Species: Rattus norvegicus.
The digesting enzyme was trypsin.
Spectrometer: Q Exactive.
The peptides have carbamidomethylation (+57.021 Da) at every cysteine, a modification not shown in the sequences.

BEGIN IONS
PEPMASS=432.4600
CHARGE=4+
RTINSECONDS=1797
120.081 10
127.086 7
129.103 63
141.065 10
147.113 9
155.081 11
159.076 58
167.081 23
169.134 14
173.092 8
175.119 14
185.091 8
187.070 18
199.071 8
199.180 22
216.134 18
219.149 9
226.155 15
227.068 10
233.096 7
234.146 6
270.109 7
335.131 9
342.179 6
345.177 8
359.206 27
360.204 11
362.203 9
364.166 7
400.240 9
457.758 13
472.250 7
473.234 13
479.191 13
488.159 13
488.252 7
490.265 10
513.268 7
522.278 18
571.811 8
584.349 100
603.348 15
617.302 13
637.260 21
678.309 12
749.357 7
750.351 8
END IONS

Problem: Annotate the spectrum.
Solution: y5+ (584.349), a2+ (159.076), y3+ (359.206), int PS-H2O (167.081), b2+ (187.070), y9++ (522.278), int SK (216.134), int KP (226.155), y1+ (175.119), y8++ (457.758), b5+ (488.159), int GP (155.081), y7++ (400.240), int PS (185.091), y10++ (571.811), int GP-CO (127.086), int DGP (270.109), y9-H2O++ (513.268), y3-NH3+ (342.179)

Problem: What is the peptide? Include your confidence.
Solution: DAEDGPVEDSKPKPSR
Match confidence: 0.99
Other possibilities: none

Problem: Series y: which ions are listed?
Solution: y1, y3, y5, y7, y8, y9 and y10.

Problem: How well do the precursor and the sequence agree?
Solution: The theoretical value, m/z 432.4615, yields a relative error of -3.5 ppm.